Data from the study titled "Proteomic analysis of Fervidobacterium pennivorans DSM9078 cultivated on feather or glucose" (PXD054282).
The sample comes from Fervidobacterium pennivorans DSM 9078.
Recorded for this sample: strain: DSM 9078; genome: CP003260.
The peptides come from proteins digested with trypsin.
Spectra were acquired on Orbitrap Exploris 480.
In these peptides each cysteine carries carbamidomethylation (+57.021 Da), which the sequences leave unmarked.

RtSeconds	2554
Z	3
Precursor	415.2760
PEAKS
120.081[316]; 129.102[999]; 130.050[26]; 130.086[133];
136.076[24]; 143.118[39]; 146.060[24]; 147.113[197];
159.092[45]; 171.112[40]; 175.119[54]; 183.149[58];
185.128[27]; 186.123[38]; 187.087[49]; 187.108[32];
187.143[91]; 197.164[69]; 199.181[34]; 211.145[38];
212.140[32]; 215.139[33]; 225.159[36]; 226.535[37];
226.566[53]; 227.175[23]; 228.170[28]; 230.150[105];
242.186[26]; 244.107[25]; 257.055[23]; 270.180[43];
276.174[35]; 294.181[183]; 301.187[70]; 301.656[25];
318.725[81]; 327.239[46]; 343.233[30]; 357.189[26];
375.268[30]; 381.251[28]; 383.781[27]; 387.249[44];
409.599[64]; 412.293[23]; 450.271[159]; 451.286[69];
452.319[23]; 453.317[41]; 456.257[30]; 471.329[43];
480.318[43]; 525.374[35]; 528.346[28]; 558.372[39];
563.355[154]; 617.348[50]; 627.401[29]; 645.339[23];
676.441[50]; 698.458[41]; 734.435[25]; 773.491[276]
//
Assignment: KLTKPLLGVFK, probability 99%
Mods: none
Theoretical neutral mass: 1242.8064 Da
Error: -0.2 ppm
Matched intensity: 62%
Backbone bonds with an ion: 8 of 10
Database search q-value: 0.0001
From protein: Large ribosomal subunit protein uL3 (rplC, H9UD97)
Residues: 59-69
Taxon: Fervidobacterium pennivorans
Observed mass: 1242.806 Da
Order not shown by the fragments: K1-L2, G8-V9
Explained peaks: 129.102 (y1-18), 120.081 (F immonium), 773.491 (y7), 147.113 (y1), 294.181 (y2), 450.271 (y4), 563.355 (y5), 130.086 (y1-17), 409.599 (p-17^3+), 676.441 (y6), 387.249 (y7^2+), 270.180 (internal LGV), 471.329 (b4), 480.318 (internal PLLGV), 453.317 (b4-18), 225.159 (b2-17), 343.233 (b3), 381.251 (internal PLLG), 242.186 (b2), 452.319 (internal KPLL)